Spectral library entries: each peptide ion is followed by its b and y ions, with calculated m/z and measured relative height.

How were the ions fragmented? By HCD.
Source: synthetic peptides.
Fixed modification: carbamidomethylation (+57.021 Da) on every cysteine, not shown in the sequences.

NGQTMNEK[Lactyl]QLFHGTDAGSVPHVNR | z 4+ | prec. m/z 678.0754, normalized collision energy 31
172.0717 147 b2
175.1190 150 y1
263.1483 101 y4²⁺
289.1595 130 y8³⁺
289.1619 130 y2
300.1302 252 b3
311.6746 565 y5²⁺
361.2088 27 y6²⁺
388.2303 98 y3
401.1779 98 b4
404.7249 5 y7²⁺
433.2356 18 y8²⁺
449.5569 41 y13³⁺
468.7541 22 y9²⁺
498.5797 20 y14³⁺
525.2892 140 y4
532.2184 14 b5
536.2744 81 y15³⁺
576.7914 52 y11²⁺
578.9605 25 y16³⁺
605.3022 75 y12²⁺
622.3420 999 y5
645.6659 7 y17³⁺
646.2614 10 b6
673.8316 119 y13²⁺
688.6801 13 y18³⁺
721.4104 49 y6
726.6944 51 y19³⁺
747.3658 113 y14²⁺
770.3746 51 y20³⁺
803.9079 48 y15²⁺
808.4424 60 y7
865.4639 85 y8
867.9371 34 y16²⁺
936.5010 53 y9
967.9952 64 y17²⁺
1032.5165 70 y18²⁺
1051.5280 39 y10
1089.5380 139 y19²⁺
1152.5756 25 y11
1155.0582 45 y20²⁺
1205.5820 3 y21²⁺
1209.5970 84 y12
1493.7244 4 y14
1606.8085 2 y15

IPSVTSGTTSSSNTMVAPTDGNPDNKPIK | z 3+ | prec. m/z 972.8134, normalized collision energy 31
147.1128 320 y1
211.1441 296 b2
260.1969 10 y2
298.1761 165 b3
300.1974 7 y5²⁺
357.2496 348 y3
406.2372 64 y7²⁺
463.2587 46 y8²⁺
485.3446 114 y4
549.2829 67 y10²⁺
585.3243 89 b6
599.3875 179 y5
599.8068 35 y11²⁺
642.3457 6 b7
648.3331 999 y12²⁺
683.8517 551 y13²⁺
714.4145 8 y6
743.3934 119 b8
811.4672 347 y7
844.4411 13 b9
849.4300 14 y16²⁺
925.5101 6 y8
982.5316 219 y9
993.4835 43 y19²⁺
1018.5051 46 b11
1087.5233 128 y21²⁺
1097.5586 74 y10
1198.6062 62 y11
1210.0740 46 y24²⁺
1219.5801 174 b13
1260.5978 90 y25²⁺
1295.6591 885 y12
1310.1320 65 y26²⁺
1320.6278 91 b14
1366.6962 403 y13
1451.6682 103 b15
1465.7645 145 y14
1550.7367 22 b16
1596.8051 10 y15
1621.7738 7 b17
1697.8527 8 y16

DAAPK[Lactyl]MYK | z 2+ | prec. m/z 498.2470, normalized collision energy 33
147.1128 106 y1
187.0713 999 b2
258.1085 86 b3
310.1761 75 y2
321.1700 9 y4²⁺
369.6964 463 y5²⁺
405.2149 70 y6²⁺
441.2166 161 y3
555.2773 8 b5
641.3327 162 y4
738.3855 869 y5
809.4226 221 y6

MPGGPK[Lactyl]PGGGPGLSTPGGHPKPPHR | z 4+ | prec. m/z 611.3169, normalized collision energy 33
175.1190 158 y1
229.1005 14 b2
253.6453 19 y4²⁺
286.1220 10 b3
312.1779 9 y2
320.6598 57 b6²⁺
343.1435 39 b4
360.5334 70 y10³⁺
366.2192 55 y6²⁺
369.1862 29 b7²⁺
397.6969 59 b8²⁺
409.2306 33 y3
426.2076 82 b9²⁺
434.7487 27 y7²⁺
440.1962 17 b5
454.7184 74 b10²⁺
463.2594 13 y8²⁺
491.7701 58 y9²⁺
503.2448 120 b11²⁺
506.2834 480 y4
512.2794 183 y15³⁺
531.2866 29 y16³⁺
531.7555 52 b12²⁺
540.2965 999 y10²⁺
569.3009 22 y18³⁺
590.8203 220 y11²⁺
601.6518 125 y19³⁺
631.8135 17 b14²⁺
634.3364 547 y12²⁺
640.3123 381 b6
690.8784 161 y13²⁺
719.3891 283 y14²⁺
731.4311 647 y6
759.3745 23 b17²⁺
767.9155 199 y15²⁺
771.0733 17 y24³⁺
794.3865 52 b8
796.4262 51 y16²⁺
824.9370 26 y17²⁺
851.4080 81 b9
853.4477 55 y18²⁺
868.4901 16 y7
901.9741 87 y19²⁺
908.4294 447 b10
925.5115 16 y8
982.5330 36 y9
1062.5037 326 b12
1079.5857 164 y10
1175.5878 28 b13
1180.6334 12 y11
1267.6654 16 y12

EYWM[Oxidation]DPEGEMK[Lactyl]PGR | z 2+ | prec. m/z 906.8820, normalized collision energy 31
175.1190 204 y1
232.1404 35 y2
293.1132 183 b2
329.1932 919 y3
479.1925 61 b3
488.2318 37 y8²⁺
529.3093 223 y4
536.7582 133 y9²⁺
626.2279 67 b4
660.3497 179 y5
760.8290 22 y12²⁺
789.3923 72 y6
838.3076 6 b6
846.4138 252 y7
975.4564 102 y8
1072.5092 999 y9
1153.4143 3 b9
1187.5361 363 y10
1284.4547 6 b10
1334.5715 114 y11

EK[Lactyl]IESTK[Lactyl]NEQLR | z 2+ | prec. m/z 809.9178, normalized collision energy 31
175.1190 347 y1
288.2030 132 y2
330.1660 963 b2
416.2616 178 y3
430.2352 129 y6²⁺
443.2500 243 b3
524.2751 38 y8²⁺
545.3042 154 y4
572.2926 74 b4
645.3384 20 y10²⁺
659.3471 392 y5
666.3199 11 b10²⁺
745.3965 38 y11²⁺
760.3723 7 b6
859.4632 237 y6
960.5109 382 y7
1047.5430 841 y8
1176.5854 999 y9
1289.6696 671 y10

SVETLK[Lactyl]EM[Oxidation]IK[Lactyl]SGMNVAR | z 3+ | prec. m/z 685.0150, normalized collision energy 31
175.1190 72 y1
187.1077 477 b2
246.1561 204 y2
316.1503 122 b3
345.2245 94 y3
417.1980 77 b4
430.2240 32 b7²⁺
459.2674 108 y4
467.7424 47 y8²⁺
503.7417 8 b8²⁺
530.2820 32 b5
597.8021 22 y10²⁺
647.3293 297 y6
662.3234 7 y11²⁺
730.3981 51 b6
734.3614 999 y7
762.3815 28 y12²⁺
859.4407 65 b7
869.4473 9 y14²⁺
934.4775 395 y8
1006.4761 61 b8
1047.5615 106 y9
1119.5602 70 b9
1194.5969 98 y10
1323.6395 93 y11
1523.7556 54 y12